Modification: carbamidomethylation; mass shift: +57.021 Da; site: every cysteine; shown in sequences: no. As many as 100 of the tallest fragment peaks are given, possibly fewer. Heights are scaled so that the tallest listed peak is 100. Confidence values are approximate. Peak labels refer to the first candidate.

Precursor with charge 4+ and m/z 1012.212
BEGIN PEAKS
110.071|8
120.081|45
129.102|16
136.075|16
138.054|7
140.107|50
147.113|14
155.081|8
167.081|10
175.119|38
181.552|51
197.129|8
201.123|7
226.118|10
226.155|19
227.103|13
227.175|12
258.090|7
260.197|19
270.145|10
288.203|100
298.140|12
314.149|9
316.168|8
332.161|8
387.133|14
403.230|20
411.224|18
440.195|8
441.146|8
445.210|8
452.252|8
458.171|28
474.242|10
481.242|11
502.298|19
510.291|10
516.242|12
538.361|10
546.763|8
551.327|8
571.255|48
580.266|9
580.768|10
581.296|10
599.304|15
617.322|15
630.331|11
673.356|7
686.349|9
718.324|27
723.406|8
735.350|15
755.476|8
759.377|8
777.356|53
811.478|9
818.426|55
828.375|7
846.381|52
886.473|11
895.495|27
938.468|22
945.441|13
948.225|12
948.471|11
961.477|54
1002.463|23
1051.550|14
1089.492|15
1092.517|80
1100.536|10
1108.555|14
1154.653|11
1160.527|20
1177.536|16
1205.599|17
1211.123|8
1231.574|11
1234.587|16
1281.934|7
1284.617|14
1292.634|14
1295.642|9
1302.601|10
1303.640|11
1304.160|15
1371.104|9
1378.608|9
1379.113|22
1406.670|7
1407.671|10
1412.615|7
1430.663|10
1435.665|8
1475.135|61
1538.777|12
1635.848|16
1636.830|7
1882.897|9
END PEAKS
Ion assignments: y1 +R = 175.119; y2 +I = 288.203; y3 +D = 403.230; y4 +V = 502.298; y5 +D = 617.322; y6 +C = 777.356; y7 +K(+56.03) = 961.477; y7^2 = 481.242; y8 +M = 1092.517; y8^2 = 546.763; y9 +I = 1205.599; y10 +S = 1292.634; y11 +N = 1406.670; y23^2 = 1378.608; b2 +CP = 258.090; b3 +E = 387.133; b4 +A = 458.171; b5 +L = 571.255; b6 +F = 718.324; b7 +Q = 846.381; b10 +PSF = 1177.536; y16-18^2 = 1002.463; b7-18 = 828.375; b25-17^2 = 1412.615; int(SI) = 201.123; int(QP) = 226.118; int(PE) = 227.103; int(PEA) = 298.140; int(PSF-18) = 314.149; int(MK(+56.03)) = 316.168; int(PSF) = 332.161; int(PEAL) = 411.224; int(PEALFQ) = 686.349; H immonium = 110.071; F immonium = 120.081; y23^2+i = 1379.113; y11+i = 1407.671
Shortlist:
- CPEALFQPSFLGMESCGIHETTFNSIMK(+56.03)CDVDIR: high
Calculated mass: 4044.8188 Da
Bonds covered: 19 of 33
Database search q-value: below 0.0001
Order taken from the database: C1-P2, P8-F10, G12-F23

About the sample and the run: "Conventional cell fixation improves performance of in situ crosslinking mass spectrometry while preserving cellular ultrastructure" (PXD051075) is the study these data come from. The study's record names Escherichia coli and Homo sapiens. Sample conditions: strain: A549; material: cells; treatment: no fixation; dose: 1 mM labeling reagent; time: 30 min labeling; medium: Ham's F-12K with 10% FBS. Protein digestion was performed with trypsin. Instrument: Orbitrap Eclipse, HCD.